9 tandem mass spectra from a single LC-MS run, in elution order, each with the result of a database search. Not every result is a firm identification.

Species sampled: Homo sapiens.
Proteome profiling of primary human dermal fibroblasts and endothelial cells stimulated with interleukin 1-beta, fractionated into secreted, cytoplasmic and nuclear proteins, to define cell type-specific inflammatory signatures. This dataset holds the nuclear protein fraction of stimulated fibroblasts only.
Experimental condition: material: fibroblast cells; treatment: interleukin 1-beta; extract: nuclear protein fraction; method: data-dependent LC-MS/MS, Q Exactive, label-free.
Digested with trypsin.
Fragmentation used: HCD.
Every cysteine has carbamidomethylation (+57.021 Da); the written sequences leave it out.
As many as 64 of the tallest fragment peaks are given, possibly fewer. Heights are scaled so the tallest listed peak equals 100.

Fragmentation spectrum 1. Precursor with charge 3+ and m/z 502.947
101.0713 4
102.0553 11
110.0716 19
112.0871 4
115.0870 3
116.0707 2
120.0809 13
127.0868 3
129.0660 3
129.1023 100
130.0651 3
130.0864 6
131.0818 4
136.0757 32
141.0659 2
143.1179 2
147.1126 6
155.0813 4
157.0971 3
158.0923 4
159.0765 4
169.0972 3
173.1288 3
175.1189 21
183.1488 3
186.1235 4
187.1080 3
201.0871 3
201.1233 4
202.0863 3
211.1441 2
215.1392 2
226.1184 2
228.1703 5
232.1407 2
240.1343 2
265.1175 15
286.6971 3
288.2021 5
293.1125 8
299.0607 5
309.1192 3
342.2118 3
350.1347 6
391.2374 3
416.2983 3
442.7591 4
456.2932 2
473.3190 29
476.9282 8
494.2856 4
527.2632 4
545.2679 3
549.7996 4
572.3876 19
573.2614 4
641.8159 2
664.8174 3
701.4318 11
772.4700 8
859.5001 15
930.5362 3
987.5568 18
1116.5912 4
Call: VKYEGASAEVGKLR, probability 0.98
Intensity explained: 44%; Precursor neutral mass: 1505.819 Da; Order not shown by the fragments: V1-K2
Fragment assignments:
- 175.1189: y1
- 288.2021: y2
- 416.2983: y3
- 473.3190: y4
- 572.3876: y5
- 286.6971: y5^2
- 701.4318: y6
- 772.4700: y7
- 859.5001: y8
- 930.5362: y9
- 987.5568: y10
- 494.2856: y10^2
- 1116.5912: y11
- 228.1703: b2
- 391.2374: b3
- 158.0923: y1-NH3
- 456.2932: y4-NH3
- 342.2118: y6-H2O^2
- 549.7996: y11-H2O^2
- 211.1441: b2-NH3
- 350.1347: int(YEG)
- 102.0553: immonium E
- 112.0871: immonium R-NH3
- 136.0757: immonium Y

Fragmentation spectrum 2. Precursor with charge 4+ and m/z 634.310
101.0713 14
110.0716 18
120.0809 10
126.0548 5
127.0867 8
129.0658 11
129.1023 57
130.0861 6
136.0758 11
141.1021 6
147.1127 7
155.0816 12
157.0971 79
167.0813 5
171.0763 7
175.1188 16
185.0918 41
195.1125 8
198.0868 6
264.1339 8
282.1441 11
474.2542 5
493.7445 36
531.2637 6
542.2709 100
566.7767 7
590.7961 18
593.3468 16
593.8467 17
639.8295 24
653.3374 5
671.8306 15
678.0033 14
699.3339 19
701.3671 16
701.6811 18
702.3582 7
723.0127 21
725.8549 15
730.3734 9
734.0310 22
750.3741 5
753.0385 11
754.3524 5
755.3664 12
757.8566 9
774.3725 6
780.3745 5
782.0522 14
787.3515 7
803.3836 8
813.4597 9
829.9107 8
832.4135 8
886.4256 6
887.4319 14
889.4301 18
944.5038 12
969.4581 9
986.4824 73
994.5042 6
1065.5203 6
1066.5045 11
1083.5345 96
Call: (carb)-GGGGGRGGLHDFRSPPPGMGLNQNR, probability 0.90
Intensity explained: 43%; Precursor neutral mass: 2533.211 Da; Order not shown by the fragments: G1-S14, G20-L21, N22-N24
Fragment assignments:
- 175.1188: y1
- 531.2637: y4
- 701.3671: y6
- 832.4135: y7
- 889.4301: y8
- 986.4824: y9
- 493.7445: y9^2
- 1083.5345: y10
- 542.2709: y10^2
- 590.7961: y11^2
- 969.4581: y9-NH3
- 1066.5045: y10-NH3
- 264.1339: int(SPP-H2O)
- 282.1441: int(SPP)
- 101.0713: immonium Q
- 110.0716: immonium H
- 120.0809: immonium F

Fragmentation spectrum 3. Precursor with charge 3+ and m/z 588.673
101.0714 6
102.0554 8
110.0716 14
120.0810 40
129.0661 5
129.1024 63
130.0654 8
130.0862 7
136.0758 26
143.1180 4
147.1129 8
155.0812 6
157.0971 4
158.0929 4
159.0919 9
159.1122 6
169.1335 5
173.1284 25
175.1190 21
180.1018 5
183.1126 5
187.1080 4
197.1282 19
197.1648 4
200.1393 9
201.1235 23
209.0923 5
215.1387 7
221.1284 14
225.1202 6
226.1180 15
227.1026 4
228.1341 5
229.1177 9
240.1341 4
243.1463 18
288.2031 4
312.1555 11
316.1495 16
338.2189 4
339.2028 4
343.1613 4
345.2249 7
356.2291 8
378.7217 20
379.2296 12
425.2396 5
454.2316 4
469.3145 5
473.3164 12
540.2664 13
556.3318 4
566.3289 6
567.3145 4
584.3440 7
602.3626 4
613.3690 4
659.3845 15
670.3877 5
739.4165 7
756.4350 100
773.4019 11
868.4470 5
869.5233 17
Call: (pyro)-QLSLDINKLPGEKLGR, probability 0.99
Intensity explained: 43%; Precursor neutral mass: 1762.997 Da; Order not shown by the fragments: Q1-L2, N7-K8, L14-G15
Fragment assignments:
- 175.1190: y1
- 345.2249: y3
- 473.3164: y4
- 602.3626: y5
- 659.3845: y6
- 756.4350: y7
- 378.7217: y7^2
- 869.5233: y8
- 556.3318: y10^2
- 670.3877: y12^2
- 225.1202: b2
- 312.1555: b3
- 425.2396: b4
- 540.2664: b5
- 158.0929: y1-NH3
- 739.4165: y7-NH3
- 197.1282: a2
- 316.1495: int(SLD)
- 343.1613: int(DIN)
- 356.2291: int(INK)
- 469.3145: int(INKL)
- 101.0714: immonium Q
- 102.0554: immonium E

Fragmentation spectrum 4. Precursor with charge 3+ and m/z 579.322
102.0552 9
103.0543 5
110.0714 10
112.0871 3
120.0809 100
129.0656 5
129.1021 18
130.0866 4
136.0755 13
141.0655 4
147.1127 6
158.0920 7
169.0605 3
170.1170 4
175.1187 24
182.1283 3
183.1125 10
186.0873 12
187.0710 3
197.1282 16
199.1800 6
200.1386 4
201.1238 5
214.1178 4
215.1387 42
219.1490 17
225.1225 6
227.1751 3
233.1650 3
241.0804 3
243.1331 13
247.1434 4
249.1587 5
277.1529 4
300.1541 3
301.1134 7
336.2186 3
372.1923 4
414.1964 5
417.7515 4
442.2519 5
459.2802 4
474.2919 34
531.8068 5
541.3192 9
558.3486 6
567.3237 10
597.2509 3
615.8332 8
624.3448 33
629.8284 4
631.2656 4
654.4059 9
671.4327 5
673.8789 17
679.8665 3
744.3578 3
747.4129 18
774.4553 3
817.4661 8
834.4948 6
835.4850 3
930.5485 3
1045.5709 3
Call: ELFVNADLYIVAGRR, probability 0.99
Intensity explained: 79%; Precursor neutral mass: 1734.944 Da; Order not shown by the fragments: E1-L2, A12-R14
Fragment assignments:
- 175.1187: y1
- 459.2802: y4
- 558.3486: y5
- 671.4327: y6
- 336.2186: y6^2
- 834.4948: y7
- 417.7515: y7^2
- 474.2919: y8^2
- 531.8068: y9^2
- 567.3237: y10^2
- 624.3448: y11^2
- 673.8789: y12^2
- 747.4129: y13^2
- 243.1331: b2
- 158.0920: y1-NH3
- 442.2519: y4-NH3
- 541.3192: y5-NH3
- 654.4059: y6-NH3
- 817.4661: y7-NH3
- 930.5485: y8-NH3
- 1045.5709: y9-NH3
- 615.8332: y11-NH3^2
- 225.1225: b2-H2O
- 372.1923: b3-H2O
- 102.0552: a1
- 215.1387: a2
- 129.0656: int(AG)
- 186.0873: int(NA)
- 187.0710: int(AD)
- 214.1178: int(VN)
- 219.1490: int(FV-CO)
- 247.1434: int(FV)
- 249.1587: int(LY-CO)
- 277.1529: int(LY)
- 300.1541: int(ADL)
- 301.1134: int(NAD)
- 414.1964: int(NADL)
- 112.0871: immonium R-NH3
- 120.0809: immonium F
- 136.0755: immonium Y

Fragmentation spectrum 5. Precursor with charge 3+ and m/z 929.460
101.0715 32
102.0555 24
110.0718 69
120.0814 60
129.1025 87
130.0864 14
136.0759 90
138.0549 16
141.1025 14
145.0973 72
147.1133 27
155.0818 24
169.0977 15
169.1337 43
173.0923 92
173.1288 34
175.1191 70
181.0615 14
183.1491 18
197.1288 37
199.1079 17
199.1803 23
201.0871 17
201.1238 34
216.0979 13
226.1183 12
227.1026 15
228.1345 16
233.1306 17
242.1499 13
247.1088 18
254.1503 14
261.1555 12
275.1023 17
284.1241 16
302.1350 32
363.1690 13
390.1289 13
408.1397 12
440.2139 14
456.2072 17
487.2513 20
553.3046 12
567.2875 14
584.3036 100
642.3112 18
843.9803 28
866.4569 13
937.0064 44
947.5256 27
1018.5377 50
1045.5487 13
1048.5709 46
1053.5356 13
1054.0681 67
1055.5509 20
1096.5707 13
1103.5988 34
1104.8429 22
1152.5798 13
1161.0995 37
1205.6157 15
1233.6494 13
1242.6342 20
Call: TAEYDVAYGESHLFRVPSYQALLR isolated at M+1, probability 0.90
Intensity explained: 57%; Precursor neutral mass: 2785.358 Da (M+1 peak); Order not shown by the fragments: T1-A2, G9-E10, S11-V16, P17-L23
Fragment assignments:
- 175.1191: y1
- 947.5256: y8
- 843.9803: y14^2
- 937.0064: y16^2
- 1018.5377: y17^2
- 1054.0681: y18^2
- 1103.5988: y19^2
- 1161.0995: y20^2
- 1242.6342: y21^2
- 173.0923: b2
- 302.1350: b3
- 1045.5487: y18-NH3^2
- 1152.5798: y20-NH3^2
- 1233.6494: y21-H2O^2
- 155.0818: b2-H2O
- 284.1241: b3-H2O
- 145.0973: a2
- 169.1337: int(VP-CO)
- 197.1288: int(VP)
- 201.0871: int(AE)
- 363.1690: int(YQA)
- 390.1289: int(EYD-H2O)
- 408.1397: int(EYD)
- 101.0715: immonium Q
- 102.0555: immonium E
- 110.0718: immonium H
- 120.0814: immonium F
- 136.0759: immonium Y

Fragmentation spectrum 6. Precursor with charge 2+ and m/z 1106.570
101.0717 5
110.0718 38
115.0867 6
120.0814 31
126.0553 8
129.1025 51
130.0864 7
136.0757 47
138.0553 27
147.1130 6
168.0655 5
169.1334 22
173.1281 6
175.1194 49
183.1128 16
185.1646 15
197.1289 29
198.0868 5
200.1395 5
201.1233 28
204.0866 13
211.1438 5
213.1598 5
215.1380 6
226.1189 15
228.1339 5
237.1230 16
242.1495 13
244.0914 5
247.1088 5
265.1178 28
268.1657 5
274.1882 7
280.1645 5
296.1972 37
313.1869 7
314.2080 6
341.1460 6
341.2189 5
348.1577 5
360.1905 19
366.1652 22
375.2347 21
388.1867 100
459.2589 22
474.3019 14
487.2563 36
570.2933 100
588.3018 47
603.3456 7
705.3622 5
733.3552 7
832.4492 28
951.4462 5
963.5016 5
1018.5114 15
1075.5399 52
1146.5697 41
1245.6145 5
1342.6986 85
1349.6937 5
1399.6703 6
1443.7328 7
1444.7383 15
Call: QYLVTYTPVAGGETQEVTVR isolated at M+1, probability 0.90
Intensity explained: 65%; Precursor neutral mass: 2211.125 Da (M+1 peak); Order not shown by the fragments: Q1-Y6, P8-V9, G12-E13, T14-Q15
Fragment assignments:
- 175.1194: y1
- 274.1882: y2
- 375.2347: y3
- 474.3019: y4
- 603.3456: y5
- 832.4492: y7
- 1018.5114: y9
- 1075.5399: y10
- 1146.5697: y11
- 1342.6986: y13
- 1443.7328: y14
- 388.1867: b3-NH3
- 487.2563: b4-NH3
- 588.3018: b5-NH3
- 101.0717: a1
- 169.1334: int(PV-CO)
- 173.1281: int(VT-CO)
- 183.1128: int(VT-H2O)
- 185.1646: int(LV-CO)
- 197.1289: int(PV)
- 201.1233: int(VT)
- 213.1598: int(LV)
- 228.1339: int(VAG)
- 237.1230: int(TY-CO)
- 244.0914: int(GGE)
- 247.1088: int(TY-H2O)
- 265.1178: int(TY)
- 268.1657: int(PVA)
- 296.1972: int(LVT-H2O)
- 314.2080: int(LVT)
- 348.1577: int(TYT-H2O)
- 366.1652: int(TYT)
- 136.0757: immonium Y
- 1444.7383: y14 iso1

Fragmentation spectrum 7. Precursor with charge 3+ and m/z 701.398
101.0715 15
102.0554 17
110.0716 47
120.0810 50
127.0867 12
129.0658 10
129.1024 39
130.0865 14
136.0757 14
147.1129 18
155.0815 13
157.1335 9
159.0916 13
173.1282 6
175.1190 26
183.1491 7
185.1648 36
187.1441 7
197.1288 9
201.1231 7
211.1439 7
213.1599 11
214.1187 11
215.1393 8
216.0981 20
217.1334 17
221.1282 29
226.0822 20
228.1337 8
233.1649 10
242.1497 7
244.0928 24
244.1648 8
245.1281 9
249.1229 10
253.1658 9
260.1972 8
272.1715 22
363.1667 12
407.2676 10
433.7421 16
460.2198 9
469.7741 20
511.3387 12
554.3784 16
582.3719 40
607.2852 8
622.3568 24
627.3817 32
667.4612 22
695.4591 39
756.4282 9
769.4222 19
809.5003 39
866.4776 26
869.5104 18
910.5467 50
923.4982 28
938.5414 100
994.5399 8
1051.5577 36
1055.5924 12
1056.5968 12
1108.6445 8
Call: IRIQAINEIGAGPFSQFIK, probability 0.99
Intensity explained: 69%; Precursor neutral mass: 2101.172 Da; Order not shown by the fragments: I1-Q4, S15-Q16
Fragment assignments:
- 147.1129: y1
- 260.1972: y2
- 407.2676: y3
- 622.3568: y5
- 769.4222: y6
- 866.4776: y7
- 433.7421: y7^2
- 923.4982: y8
- 994.5399: y9
- 1051.5577: y10
- 511.3387: b4
- 582.3719: b5
- 695.4591: b6
- 809.5003: b7
- 938.5414: b8
- 469.7741: b8^2
- 1108.6445: b10
- 129.1024: y1-H2O
- 130.0865: y1-NH3
- 253.1658: b2-NH3
- 127.0867: b2-NH3^2
- 554.3784: a5
- 667.4612: a6
- 910.5467: a8
- 129.0658: int(GA)
- 155.0815: int(GP)
- 216.0981: int(SQ)
- 217.1334: int(PF-CO)
- 226.0822: int(NE-H2O)
- 228.1337: int(IN)
- 242.1497: int(IQ)
- 244.0928: int(NE)
- 245.1281: int(PF)
- 363.1667: int(FSQ)
- 460.2198: int(PFSQ)
- 607.2852: int(PFSQF)
- 101.0715: immonium Q
- 102.0554: immonium E
- 120.0810: immonium F

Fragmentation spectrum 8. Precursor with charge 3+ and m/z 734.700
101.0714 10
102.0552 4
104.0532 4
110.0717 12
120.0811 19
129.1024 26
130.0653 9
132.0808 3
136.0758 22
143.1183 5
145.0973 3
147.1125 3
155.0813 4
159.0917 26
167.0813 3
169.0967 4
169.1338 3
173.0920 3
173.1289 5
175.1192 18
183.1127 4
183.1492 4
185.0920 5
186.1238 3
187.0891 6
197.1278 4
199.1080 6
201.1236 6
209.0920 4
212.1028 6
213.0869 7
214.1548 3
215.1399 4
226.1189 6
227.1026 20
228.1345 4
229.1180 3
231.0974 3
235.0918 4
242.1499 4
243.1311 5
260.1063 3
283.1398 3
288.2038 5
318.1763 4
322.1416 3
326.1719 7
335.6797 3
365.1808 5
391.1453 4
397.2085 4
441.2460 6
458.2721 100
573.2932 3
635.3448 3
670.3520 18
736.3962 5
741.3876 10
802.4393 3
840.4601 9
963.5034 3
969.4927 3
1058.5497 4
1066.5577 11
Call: ATGYLELSNWPEVAPDPSVR isolated at M+1, probability 0.80 / ATGYLELSN(deam)WPEVAPDPSVR, probability 0.10
A deamidated peptide is hard to tell from a heavier isotope of the unmodified one.
Precursor neutral mass: 2201.078 Da (M+1 peak)
Fragment assignments, taking the likeliest candidate:
- 175.1192: y1
- 458.2721: y4
- 573.2932: y5
- 670.3520: y6
- 335.6797: y6^2
- 741.3876: y7
- 840.4601: y8
- 969.4927: y9
- 1066.5577: y10
- 173.0920: b2
- 441.2460: y4-NH3
- 155.0813: b2-H2O
- 212.1028: b3-H2O
- 145.0973: a2
- 167.0813: int(PS-H2O)
- 169.0967: int(AP)
- 173.1289: int(LS-CO)
- 183.1127: int(LS-H2O)
- 185.0920: int(PS)
- 199.1080: int(PE-CO)
- 201.1236: int(LS)
- 209.0920: int(PE-H2O)
- 213.0869: int(PD)
- 227.1026: int(PE)
- 229.1180: int(EV)
- 322.1416: int(TGY)
- 326.1719: int(PEV)
- 397.2085: int(PEVA)
- 102.0552: immonium E
- 136.0758: immonium Y
- 159.0917: immonium W

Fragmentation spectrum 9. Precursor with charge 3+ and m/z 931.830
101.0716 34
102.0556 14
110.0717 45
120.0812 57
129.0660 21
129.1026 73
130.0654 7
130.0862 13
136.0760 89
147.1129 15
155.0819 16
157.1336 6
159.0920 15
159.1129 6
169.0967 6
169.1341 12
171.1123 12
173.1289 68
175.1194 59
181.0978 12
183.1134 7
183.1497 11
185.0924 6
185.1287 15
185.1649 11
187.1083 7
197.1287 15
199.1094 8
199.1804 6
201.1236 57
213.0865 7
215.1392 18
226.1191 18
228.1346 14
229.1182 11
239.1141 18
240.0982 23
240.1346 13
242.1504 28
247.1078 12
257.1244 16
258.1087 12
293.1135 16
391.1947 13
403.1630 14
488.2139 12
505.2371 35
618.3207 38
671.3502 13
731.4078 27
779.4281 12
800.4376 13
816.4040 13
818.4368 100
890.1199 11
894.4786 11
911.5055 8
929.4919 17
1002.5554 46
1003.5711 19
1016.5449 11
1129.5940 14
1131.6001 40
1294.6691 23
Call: TVLQEKTESLIQQYEAISLLNSER isolated at M+1, probability 0.90
Intensity explained: 58%; Precursor neutral mass: 2792.468 Da (M+1 peak); Order not shown by the fragments: T1-V2, L3-E8, S9-L10, I11-Q13, A16-I17, S22-E23
Fragment assignments:
- 175.1194: y1
- 391.1947: y3
- 505.2371: y4
- 618.3207: y5
- 731.4078: y6
- 818.4368: y7
- 1002.5554: y9
- 1131.6001: y10
- 1294.6691: y11
- 201.1236: b2
- 929.4919: b8
- 1129.5940: b10
- 488.2139: y4-NH3
- 183.1134: b2-H2O
- 173.1289: a2
- 157.1336: int(AI-CO)
- 185.1287: int(AI)
- 228.1346: int(LN)
- 240.0982: int(QE-H2O)
- 242.1504: int(LQ)
- 257.1244: int(QQ)
- 258.1087: int(QE)
- 293.1135: int(YE)
- 101.0716: immonium Q
- 102.0556: immonium E
- 136.0760: immonium Y